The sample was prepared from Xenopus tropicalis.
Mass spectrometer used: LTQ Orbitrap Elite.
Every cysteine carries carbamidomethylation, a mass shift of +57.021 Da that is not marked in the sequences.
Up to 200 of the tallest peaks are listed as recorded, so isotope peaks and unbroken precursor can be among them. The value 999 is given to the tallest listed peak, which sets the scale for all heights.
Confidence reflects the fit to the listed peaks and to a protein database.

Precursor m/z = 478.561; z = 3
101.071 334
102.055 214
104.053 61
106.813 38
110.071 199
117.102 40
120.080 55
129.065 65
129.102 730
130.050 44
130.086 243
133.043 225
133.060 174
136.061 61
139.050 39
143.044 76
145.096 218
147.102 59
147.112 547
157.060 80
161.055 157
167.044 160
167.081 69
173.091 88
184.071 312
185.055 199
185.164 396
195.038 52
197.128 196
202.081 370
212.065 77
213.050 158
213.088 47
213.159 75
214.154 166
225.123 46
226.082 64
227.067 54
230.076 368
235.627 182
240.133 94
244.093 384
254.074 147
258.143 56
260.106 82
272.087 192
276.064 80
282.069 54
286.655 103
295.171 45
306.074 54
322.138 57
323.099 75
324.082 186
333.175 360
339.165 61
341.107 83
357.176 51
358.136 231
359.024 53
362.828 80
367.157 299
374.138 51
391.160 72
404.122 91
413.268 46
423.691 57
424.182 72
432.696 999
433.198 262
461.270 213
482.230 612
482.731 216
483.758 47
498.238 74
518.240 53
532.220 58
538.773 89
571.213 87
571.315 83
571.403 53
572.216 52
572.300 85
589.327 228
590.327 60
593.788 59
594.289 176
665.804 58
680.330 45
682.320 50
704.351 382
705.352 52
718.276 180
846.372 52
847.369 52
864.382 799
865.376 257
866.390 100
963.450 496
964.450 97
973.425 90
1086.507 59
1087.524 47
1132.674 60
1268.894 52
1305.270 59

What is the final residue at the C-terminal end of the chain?
K, lysine.

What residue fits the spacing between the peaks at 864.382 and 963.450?
For a gap of 99.068, the match is valine (V), with residue mass 99.068.

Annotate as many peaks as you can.
| m/z | ion |
|---|---|
| 147.11 | y1 +K |
| 333.18 | y3 +GE |
| 461.27 | y4 +K |
| 589.33 | y5 +Q |
| 295.17 | y5++ |
| 704.35 | y6 +D |
| 864.38 | y7 +C |
| 432.70 | y7++ |
| 963.45 | y8 +V |
| 482.23 | y8++ |
| 538.77 | y9++ +L |
| 230.08 | b2 +ND |
| 358.14 | b3 +Q |
| 129.10 | y1-H2O |
| 130.09 | y1-NH3 |
| 258.14 | y2-H2O |
| 571.32 | y5-H2O |
| 572.30 | y5-NH3 |
| 286.66 | y5-NH3++ |
| 846.37 | y7-H2O |
| 847.37 | y7-NH3 |
| 423.69 | y7-H2O++ |
| 424.18 | y7-NH3++ |
| 593.79 | y10-H2O++ |
| 594.29 | y10-NH3++ |
| 212.07 | b2-H2O |
| 213.05 | b2-NH3 |
| 341.11 | b3-NH3 |
| 202.08 | a2 |
| 185.16 | int LV-CO |
| 213.16 | int LV |
| 244.09 | int DQ |
| 260.11 | int VC |
| 276.06 | int CD |
| 357.18 | int DQL |
| 404.12 | int CDQ |
| 532.22 | int CDQK |
| 101.07 | immonium Q |
| 102.06 | immonium E |
| 133.04 | immonium C(cam) |
| 433.20 | y7++ 13C |
| 482.73 | y8++ 13C |
| 590.33 | y5 13C |
| 705.35 | y6 13C |
| 865.38 | y7 13C |
| 866.39 | y7 13C2 |
| 964.45 | y8 13C |

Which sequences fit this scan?
NDQLVCDQKGEK 99%

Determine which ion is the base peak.
m/z 432.696 represents y7++, namely the last 7 residues (CDQKGEK), charge 2+.

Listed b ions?
b2 and b3.

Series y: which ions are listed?
y1, y3, y4, y5, y6, y7, y8 and y9.

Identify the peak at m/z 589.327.
m/z 589.327 corresponds to y5, i.e. the last 5 residues (QKGEK), charge 1+.